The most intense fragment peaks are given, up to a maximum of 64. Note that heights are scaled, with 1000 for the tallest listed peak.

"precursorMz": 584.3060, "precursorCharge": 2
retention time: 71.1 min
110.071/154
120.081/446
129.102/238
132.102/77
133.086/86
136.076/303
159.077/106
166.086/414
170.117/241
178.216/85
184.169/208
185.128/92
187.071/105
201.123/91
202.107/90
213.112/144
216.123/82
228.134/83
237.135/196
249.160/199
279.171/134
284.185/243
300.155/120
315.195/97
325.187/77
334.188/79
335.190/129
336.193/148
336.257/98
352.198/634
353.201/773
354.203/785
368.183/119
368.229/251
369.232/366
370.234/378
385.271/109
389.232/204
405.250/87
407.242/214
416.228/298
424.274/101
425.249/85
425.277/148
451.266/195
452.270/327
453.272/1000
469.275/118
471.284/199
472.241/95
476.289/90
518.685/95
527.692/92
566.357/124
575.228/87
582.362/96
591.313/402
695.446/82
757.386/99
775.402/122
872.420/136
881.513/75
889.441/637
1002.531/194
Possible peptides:
1. KYLADPSNLF [99%]
Theoretical neutral mass: 1166.5972 Da | Precursor mass error: +0.2 ppm | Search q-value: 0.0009 | Organism: Homo sapiens | Order not shown by the fragments: K1-L3, P6-S7
Assigned peaks:
ion	m/z
immonium F	120.081
immonium Y	136.076
y1	166.086
y2	279.171
int. LAD	300.155
b3	405.250
b4	476.289
b5	591.313
b7-H2O	757.386
b7	775.402
b8-NH3	872.420
b8	889.441
b9	1002.531

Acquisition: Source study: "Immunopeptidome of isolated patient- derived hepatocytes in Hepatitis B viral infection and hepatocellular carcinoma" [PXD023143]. Sample origin: Homo sapiens. The sample: extract: HLA-I bound peptides (immunoprecipitation). Protease: none. MS2 spectra: HCD, acquired on Orbitrap Fusion Lumos.